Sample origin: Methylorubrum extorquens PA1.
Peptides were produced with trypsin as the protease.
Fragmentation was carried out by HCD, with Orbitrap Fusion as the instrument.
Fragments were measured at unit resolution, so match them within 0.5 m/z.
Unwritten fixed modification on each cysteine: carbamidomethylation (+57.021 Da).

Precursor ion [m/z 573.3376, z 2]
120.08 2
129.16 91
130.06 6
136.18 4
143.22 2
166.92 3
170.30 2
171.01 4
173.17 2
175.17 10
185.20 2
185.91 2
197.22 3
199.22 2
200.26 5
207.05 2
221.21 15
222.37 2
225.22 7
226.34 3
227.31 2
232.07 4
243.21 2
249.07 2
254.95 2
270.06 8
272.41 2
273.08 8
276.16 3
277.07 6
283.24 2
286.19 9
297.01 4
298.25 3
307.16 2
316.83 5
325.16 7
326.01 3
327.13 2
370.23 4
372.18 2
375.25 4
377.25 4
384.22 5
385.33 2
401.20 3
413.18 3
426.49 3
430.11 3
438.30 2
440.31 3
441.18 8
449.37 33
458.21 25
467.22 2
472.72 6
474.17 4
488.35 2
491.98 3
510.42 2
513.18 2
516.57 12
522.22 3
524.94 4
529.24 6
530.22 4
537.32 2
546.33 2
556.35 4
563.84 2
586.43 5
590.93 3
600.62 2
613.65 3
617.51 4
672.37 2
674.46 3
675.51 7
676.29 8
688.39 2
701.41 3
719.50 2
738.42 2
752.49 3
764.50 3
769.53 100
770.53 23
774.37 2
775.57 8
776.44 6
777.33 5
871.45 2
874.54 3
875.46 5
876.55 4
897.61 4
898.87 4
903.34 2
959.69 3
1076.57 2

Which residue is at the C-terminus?
Arginine [R].

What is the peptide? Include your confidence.
TFKPVTPSLR
Assignment confidence: very high

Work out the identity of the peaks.
120.08	immonium F
175.17	y1
221.21	a2
249.07	b2
375.25	y3
377.25	b3
449.37	y8^2+
674.46	b6
752.49	y7-17
769.53	y7
770.53	y7 M+1
897.61	y8

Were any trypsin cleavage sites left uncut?
There are none.

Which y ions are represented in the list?
y1, y3, y7 and y8.